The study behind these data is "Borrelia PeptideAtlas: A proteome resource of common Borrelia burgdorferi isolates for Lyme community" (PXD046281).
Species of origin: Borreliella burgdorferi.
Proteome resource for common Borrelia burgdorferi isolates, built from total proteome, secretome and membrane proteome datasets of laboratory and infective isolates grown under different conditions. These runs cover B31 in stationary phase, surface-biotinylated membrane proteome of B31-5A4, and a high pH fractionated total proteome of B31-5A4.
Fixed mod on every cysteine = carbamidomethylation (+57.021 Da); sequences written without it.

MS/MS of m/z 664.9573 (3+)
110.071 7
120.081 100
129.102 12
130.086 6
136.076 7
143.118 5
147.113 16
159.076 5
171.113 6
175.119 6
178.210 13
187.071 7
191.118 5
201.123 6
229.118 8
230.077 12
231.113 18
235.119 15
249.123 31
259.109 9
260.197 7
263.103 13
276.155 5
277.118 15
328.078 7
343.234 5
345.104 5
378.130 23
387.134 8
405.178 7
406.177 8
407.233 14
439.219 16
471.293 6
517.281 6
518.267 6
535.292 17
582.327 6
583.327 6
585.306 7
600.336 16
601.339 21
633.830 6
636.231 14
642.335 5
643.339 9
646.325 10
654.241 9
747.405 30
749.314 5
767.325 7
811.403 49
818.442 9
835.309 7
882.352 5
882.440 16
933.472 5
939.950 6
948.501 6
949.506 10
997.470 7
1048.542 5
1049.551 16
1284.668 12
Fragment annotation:
  120.081 F immonium
  129.102 y1-H2O
  130.086 y1-NH3
  147.113 y1
  159.076 DA-CO internal
  187.071 DA internal
  201.123 DL-CO internal
  229.118 DL internal
  230.077 DN internal
  249.123 a2
  259.109 b2-H2O
  260.197 y2
  263.103 FD internal
  277.118 b2
  343.234 y3-CH4SO
  345.104 DND internal
  378.130 FDD internal
  405.178 FEQ internal
  406.177 b3-H2O
  407.233 y3
  471.293 y4-CH4SO
  517.281 y4-H2O
  518.267 y4-NH3
  535.292 y4
  600.336 y5-CH4SO
  636.231 b5-H2O
  646.325 y5-H2O
  654.241 b5
  747.405 y6-CH4SO
  749.314 b6-H2O
  767.325 b6
  811.403 y6
  818.442 y7-CH4SO
  882.352 b7
  882.440 y7
  933.472 y8-CH4SO
  997.470 y8
Peptide matches:
1. EFFDDLDNDAFEQM(ox)IK, probability 99%
Modifications: oxidation on M14; Chemical formula: C88H125N19O32S; Theoretical neutral mass: 1991.8459 Da; Cleavages seen: 11 of 15; Measured neutral mass: 1991.850 Da; Stretches of unproven order: E1-F2, F3-D5, F11-E12